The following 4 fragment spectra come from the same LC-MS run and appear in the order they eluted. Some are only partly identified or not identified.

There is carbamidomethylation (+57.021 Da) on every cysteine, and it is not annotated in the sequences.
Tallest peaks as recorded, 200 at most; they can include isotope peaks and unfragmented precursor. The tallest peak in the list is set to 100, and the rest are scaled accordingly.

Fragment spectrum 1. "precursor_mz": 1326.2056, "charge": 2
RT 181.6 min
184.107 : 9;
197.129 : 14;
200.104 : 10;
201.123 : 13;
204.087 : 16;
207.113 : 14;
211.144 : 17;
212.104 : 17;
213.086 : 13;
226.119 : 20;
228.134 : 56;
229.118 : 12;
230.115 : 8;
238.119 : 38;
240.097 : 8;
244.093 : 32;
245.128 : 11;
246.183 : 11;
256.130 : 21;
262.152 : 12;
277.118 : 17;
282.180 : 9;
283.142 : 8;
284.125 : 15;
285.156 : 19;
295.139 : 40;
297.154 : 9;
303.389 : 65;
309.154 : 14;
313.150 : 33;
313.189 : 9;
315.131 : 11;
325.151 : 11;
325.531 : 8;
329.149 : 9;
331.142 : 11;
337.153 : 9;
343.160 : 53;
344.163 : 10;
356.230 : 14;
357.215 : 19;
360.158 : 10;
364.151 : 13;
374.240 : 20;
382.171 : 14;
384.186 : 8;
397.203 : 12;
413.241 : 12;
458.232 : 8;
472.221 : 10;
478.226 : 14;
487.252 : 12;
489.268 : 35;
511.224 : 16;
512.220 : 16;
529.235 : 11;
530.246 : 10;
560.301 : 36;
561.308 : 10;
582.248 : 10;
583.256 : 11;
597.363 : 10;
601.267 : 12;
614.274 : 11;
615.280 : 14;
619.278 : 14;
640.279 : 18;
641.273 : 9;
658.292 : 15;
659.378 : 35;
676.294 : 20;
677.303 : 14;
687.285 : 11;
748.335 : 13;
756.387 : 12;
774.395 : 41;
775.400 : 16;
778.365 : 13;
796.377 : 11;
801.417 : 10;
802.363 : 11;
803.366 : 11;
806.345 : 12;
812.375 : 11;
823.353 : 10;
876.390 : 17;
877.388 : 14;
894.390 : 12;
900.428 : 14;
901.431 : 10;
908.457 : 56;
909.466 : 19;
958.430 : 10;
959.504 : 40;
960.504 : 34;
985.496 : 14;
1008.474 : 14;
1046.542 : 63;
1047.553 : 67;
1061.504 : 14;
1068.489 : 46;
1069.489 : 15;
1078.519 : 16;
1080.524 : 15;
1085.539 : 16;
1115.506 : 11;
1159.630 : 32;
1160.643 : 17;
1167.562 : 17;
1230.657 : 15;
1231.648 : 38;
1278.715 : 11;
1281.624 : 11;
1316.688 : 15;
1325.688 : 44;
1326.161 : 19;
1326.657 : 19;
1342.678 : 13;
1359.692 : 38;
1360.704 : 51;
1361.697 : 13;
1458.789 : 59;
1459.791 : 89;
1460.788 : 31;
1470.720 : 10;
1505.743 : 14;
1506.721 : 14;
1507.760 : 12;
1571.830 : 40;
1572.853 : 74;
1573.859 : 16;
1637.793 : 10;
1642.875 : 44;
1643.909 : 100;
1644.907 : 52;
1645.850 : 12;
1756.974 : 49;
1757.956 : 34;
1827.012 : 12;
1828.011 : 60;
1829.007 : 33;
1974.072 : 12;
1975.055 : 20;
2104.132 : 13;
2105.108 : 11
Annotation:
y2+: 246.183
y3+: 374.240
y4+: 489.268
y5+: 560.301
y6+: 659.378
y7+: 774.395
y9+: 959.504
y10+: 1046.542
y11+: 1159.630
y12+: 1230.657
y13+: 1359.692
y14+: 1458.789
y15+: 1571.830
y16+: 1642.875
y18+: 1827.012
y19+: 1974.072
b3+: 212.104
b4+: 313.150
b7+: 676.294
b8+: 823.353
b9+: 894.390
b11+: 1078.519
y3-H2O+: 356.230
y3-NH3+: 357.215
y7-H2O+: 756.387
y13-NH3+: 1342.678
b4-H2O+: 295.139
b5-H2O+: 382.171
b6-H2O+: 529.235
b7-H2O+: 658.292
b9-H2O+: 876.390
a3+: 184.107
a4+: 285.156
p-NH3++: 1316.688
int. PGT-H2O: 238.119
int. PGT: 256.130
int. ADQ: 315.131
int. DQV: 343.160
int. SFE: 364.151
int. DQV 13C: 344.163
y5+ 13C: 561.308
b7+ 13C: 677.303
y7+ 13C: 775.400
b9-H2O+ 13C: 877.388
y9+ 13C: 960.504
y10+ 13C: 1047.553
y11+ 13C: 1160.643
y13+ 13C: 1360.704
y13+ 13C2: 1361.697
y14+ 13C: 1459.791
y14+ 13C2: 1460.788
y18+ 13C: 1828.011
y18+ 13C2: 1829.007
Proposed peptide: GPGTSFEFALAIVEALSGKDVADQVK with an M+2 precursor (high)
Modifications: none; Protein's organism: Felis catus

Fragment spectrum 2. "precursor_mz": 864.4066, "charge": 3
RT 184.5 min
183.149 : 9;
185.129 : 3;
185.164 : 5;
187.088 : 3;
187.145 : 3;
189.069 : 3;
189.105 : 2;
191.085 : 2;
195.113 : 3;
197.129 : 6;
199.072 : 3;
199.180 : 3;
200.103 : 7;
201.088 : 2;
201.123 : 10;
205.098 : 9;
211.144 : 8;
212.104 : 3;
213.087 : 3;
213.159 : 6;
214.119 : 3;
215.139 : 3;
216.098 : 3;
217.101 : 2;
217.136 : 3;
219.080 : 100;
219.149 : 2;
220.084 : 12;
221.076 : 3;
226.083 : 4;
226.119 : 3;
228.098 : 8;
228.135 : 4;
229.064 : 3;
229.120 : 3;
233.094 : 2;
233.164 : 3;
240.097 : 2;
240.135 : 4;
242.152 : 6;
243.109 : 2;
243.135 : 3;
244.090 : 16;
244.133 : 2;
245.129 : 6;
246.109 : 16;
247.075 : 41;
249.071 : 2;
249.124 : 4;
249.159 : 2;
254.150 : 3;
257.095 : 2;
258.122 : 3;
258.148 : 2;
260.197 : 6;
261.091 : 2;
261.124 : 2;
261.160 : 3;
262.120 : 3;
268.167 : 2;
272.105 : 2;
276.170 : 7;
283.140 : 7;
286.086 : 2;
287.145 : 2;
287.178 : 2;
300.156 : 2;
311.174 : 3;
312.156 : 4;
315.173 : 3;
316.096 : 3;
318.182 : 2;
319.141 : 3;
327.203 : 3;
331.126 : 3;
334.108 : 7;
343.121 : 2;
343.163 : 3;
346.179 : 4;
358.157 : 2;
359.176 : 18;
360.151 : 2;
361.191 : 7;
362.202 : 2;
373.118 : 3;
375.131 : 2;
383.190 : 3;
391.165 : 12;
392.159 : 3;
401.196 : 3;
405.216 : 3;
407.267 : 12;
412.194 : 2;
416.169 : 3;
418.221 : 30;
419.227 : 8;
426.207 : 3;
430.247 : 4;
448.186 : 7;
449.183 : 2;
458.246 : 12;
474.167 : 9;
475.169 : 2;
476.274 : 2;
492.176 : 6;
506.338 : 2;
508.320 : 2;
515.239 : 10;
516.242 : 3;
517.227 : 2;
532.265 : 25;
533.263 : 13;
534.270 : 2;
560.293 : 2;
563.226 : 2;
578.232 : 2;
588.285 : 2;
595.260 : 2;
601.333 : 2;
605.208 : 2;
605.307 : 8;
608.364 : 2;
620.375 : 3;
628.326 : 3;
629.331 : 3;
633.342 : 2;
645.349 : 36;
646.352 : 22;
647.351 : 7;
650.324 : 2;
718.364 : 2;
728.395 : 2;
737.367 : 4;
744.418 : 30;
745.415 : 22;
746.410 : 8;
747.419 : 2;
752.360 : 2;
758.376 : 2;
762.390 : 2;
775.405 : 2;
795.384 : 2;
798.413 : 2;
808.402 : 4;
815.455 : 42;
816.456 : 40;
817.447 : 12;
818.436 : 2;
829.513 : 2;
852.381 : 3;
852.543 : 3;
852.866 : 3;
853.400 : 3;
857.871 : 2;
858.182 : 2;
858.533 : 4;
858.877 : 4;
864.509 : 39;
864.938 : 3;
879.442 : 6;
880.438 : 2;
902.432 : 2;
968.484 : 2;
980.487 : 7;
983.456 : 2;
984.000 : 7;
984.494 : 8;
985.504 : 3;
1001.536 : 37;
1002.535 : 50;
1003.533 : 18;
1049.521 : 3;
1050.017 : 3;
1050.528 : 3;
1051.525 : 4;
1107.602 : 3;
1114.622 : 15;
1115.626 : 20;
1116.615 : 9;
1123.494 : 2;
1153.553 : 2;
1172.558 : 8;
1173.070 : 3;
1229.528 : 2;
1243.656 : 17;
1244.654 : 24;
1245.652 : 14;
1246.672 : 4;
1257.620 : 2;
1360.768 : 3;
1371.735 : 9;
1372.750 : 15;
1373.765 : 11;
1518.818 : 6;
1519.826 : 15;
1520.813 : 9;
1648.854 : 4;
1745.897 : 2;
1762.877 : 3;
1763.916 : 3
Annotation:
y3+: 418.221
y4+: 532.265
y5+: 645.349
y6+: 744.418
y7+: 815.455
y8+: 1001.536
y9+: 1114.622
y10+: 1243.656
y12+: 1518.818
y14+: 1762.877
y16++: 984.000
y17++: 1049.521
b2+: 247.075
b3+: 334.108
b5+: 492.176
y3-NH3+: 401.196
y4-NH3+: 515.239
y4-NH3++: 258.122
y5-NH3+: 628.326
b2-H2O+: 229.064
b3-H2O+: 316.096
b4-H2O+: 373.118
b5-H2O+: 474.167
b6-H2O+: 605.208
a2+: 219.080
int. VL-CO: 185.164
int. MG: 189.069
int. GF: 205.098
int. VL: 213.159
int. EL-CO: 215.139
int. SGT-H2O: 228.098
int. LN: 228.135
int. EL: 243.135
int. SGT: 246.109
int. FK: 276.170
int. VLN: 327.203
int. EFK: 405.216
a2+ 13C: 220.084
y3+ 13C: 419.227
b5-H2O+ 13C: 475.169
y4-NH3+ 13C: 516.242
y4+ 13C: 533.263
y4+ 13C2: 534.270
y5-NH3+ 13C: 629.331
y5+ 13C: 646.352
y5+ 13C2: 647.351
y6+ 13C: 745.415
y7+ 13C: 816.456
y16++ 13C: 984.494
y8+ 13C: 1002.535
y8+ 13C2: 1003.533
y17++ 13C: 1050.017
y9+ 13C: 1115.626
y10+ 13C: 1244.654
y10+ 13C2: 1245.652
y12+ 13C: 1519.826
Proposed peptide: DMSGTMGFN(deam)EFKELWAVLNGWR with an M+2 precursor (fairly high)
Modifications: deamidation on N9; Protein's organism: Felis catus

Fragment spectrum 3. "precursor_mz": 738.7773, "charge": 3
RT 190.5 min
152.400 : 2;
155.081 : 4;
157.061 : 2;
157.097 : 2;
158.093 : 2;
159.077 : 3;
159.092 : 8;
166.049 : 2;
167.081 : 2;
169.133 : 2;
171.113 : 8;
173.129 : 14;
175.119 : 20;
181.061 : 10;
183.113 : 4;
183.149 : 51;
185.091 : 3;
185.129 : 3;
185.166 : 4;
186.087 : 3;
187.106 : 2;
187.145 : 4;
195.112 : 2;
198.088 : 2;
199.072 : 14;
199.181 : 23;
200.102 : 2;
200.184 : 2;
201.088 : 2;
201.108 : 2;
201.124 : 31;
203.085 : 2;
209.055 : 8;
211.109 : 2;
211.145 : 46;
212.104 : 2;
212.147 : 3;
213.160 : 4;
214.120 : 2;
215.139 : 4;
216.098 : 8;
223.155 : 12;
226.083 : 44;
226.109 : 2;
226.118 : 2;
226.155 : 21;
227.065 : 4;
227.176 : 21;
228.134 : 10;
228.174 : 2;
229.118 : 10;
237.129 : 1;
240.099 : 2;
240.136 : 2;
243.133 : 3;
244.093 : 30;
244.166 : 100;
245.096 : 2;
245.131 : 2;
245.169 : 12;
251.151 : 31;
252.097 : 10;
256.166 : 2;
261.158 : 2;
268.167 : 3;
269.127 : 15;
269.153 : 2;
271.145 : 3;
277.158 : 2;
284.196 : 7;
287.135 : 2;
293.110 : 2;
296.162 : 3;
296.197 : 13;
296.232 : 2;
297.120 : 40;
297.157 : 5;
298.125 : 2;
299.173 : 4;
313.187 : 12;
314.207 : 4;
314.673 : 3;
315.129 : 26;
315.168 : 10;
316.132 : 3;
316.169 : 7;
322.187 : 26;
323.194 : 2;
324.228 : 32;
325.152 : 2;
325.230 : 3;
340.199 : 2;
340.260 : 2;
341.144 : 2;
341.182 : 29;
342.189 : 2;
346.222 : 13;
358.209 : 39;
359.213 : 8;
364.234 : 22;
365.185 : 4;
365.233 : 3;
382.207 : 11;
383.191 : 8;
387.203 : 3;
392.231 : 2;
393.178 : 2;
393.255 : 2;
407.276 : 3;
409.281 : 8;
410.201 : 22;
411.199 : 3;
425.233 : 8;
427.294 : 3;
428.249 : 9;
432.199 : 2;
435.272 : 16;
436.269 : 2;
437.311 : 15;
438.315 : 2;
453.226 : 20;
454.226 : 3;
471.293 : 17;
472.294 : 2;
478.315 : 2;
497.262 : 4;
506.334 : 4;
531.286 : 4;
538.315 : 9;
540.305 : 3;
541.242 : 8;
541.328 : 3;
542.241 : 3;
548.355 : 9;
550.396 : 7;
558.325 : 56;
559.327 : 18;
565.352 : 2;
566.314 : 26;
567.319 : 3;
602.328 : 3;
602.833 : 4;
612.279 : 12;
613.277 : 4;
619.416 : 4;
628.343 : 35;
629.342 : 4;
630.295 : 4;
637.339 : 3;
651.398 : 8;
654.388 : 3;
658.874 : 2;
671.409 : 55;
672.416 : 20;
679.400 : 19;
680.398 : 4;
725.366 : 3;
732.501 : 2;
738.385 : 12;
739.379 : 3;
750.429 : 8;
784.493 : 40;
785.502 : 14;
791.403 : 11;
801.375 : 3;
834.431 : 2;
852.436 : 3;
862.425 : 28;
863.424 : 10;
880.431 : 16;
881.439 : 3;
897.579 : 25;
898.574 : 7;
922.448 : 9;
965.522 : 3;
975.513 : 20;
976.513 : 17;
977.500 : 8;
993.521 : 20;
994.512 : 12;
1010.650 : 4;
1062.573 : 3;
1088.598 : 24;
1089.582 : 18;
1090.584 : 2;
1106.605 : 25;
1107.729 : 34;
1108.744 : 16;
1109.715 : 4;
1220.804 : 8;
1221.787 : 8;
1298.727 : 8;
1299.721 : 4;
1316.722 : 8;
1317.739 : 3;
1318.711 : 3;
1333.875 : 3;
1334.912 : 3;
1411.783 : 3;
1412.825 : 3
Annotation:
y2+: 244.166
y3+: 358.209
y4+: 471.293
y5+: 558.325
y6+: 671.409
y7+: 784.493
y8+: 897.579
y9+: 1010.650
y11+: 1220.804
y12+: 1333.875
b2+: 244.093
b3+: 315.129
b6+: 630.295
b8+: 880.431
b9+: 993.521
b9++: 497.262
b10+: 1106.605
b11++: 602.328
b12++: 658.874
y2-H2O+: 226.155
y3-H2O+: 340.199
y3-NH3+: 341.182
y6-NH3+: 654.388
b2-H2O+: 226.083
b2-NH3+: 227.065
b3-H2O+: 297.120
b4-H2O+: 410.201
b5-H2O+: 541.242
b6-H2O+: 612.279
b7-H2O+: 725.366
b8-H2O+: 862.425
b9-H2O+: 975.513
b10-H2O+: 1088.598
b10-NH3+: 1089.582
b12-H2O+: 1298.727
a2+: 216.098
a3+: 287.135
a8+: 852.436
a9+: 965.522
int. NA-CO: 158.093
int. LS-CO: 173.129
int. LS-H2O: 183.113
int. LP-CO: 183.149
int. AL: 185.129
int. NA: 186.087
int. LL-CO: 199.181
int. LS: 201.124
int. MA: 203.085
int. LP: 211.145
int. NP: 212.104
int. LH-CO: 223.155
int. LL: 227.176
int. LN: 228.134
int. LM: 245.131
int. LH: 251.151
int. LLS-H2O: 296.197
int. SLN-H2O: 297.157
int. NAL: 299.173
int. LLS: 314.207
int. SLN: 315.168
int. ALM: 316.169
int. ALH: 322.187
int. LLP: 324.228
int. LLL: 340.260
int. LHL: 364.234
int. ALMA: 387.203
int. LLLS: 427.294
int. LSLN: 428.249
int. ALHL: 435.272
int. LLPL: 437.311
int. MALH: 453.226
int. PLLLL: 550.396
int. LL-CO 13C: 200.184
int. LP 13C: 212.147
b2+ 13C: 245.096
y2+ 13C: 245.169
b3-H2O+ 13C: 298.125
b3+ 13C: 316.132
int. ALH 13C: 323.194
int. LLP 13C: 325.230
y3-NH3+ 13C: 342.189
y3+ 13C: 359.213
int. LHL 13C: 365.233
int. LLPL 13C: 438.315
int. MALH 13C: 454.226
y4+ 13C: 472.294
b5-H2O+ 13C: 542.241
y5+ 13C: 559.327
b11++ 13C: 602.833
b6-H2O+ 13C: 613.277
y6+ 13C: 672.416
y7+ 13C: 785.502
b8-H2O+ 13C: 863.424
b8+ 13C: 881.439
b9-H2O+ 13C: 976.513
b10-NH3+ 13C: 1090.584
b12-H2O+ 13C: 1299.721
Proposed peptide: ENALMALHLLPLLLLSLNPK with an M+1 precursor (high)
Modifications: none

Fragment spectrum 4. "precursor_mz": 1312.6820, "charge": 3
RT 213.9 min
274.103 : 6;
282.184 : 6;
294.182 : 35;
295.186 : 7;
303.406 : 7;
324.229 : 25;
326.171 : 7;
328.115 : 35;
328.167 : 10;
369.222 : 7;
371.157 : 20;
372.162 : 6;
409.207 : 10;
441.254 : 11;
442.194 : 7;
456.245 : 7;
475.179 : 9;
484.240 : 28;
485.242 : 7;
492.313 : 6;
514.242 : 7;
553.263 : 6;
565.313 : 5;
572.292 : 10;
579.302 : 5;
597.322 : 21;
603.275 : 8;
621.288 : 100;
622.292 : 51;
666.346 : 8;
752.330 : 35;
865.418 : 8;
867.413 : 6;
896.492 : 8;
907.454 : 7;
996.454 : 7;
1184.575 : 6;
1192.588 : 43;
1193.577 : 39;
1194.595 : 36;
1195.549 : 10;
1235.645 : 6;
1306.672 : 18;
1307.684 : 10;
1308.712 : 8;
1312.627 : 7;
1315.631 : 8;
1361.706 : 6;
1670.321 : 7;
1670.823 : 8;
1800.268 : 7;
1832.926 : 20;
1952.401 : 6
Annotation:
y2+: 294.182
y3+: 409.207
y5+: 621.288
y6+: 752.330
y7+: 865.418
y8+: 996.454
y10+: 1192.588
b3+: 274.103
b4+: 371.157
b5+: 484.240
b6+: 597.322
y5-H2O+: 603.275
b7-H2O+: 666.346
a5+: 456.245
int. PLL: 324.229
int. DPL: 326.171
int. PDD: 328.115
int. PVM: 328.167
int. IPVM: 441.254
int. PDDF: 475.179
int. PVMLM: 572.292
y2+ 13C: 295.186
b4+ 13C: 372.162
b5+ 13C: 485.242
y5+ 13C: 622.292
Proposed peptide: ASDPLLSVLMWGVNHSINELSHVQIPVMLMPDDFK with an M+3 precursor (medium); or ASDPLLSVLMWGVNHSIN(deam)ELSHVQIPVMLMPDDFK with an M+2 precursor (very low); or ASDPLLSVLMWGVN(deam)HSINELSHVQIPVMLMPDDFK with an M+2 precursor (very low)
Protein's organism: Felis catus

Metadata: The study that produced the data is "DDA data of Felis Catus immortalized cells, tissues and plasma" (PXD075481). Material from Felis catus was analysed. Sample conditions: material: brain tissue; health: healthy. The peptides come from proteins digested with trypsin. Run on Q Exactive HF, fragmented with HCD.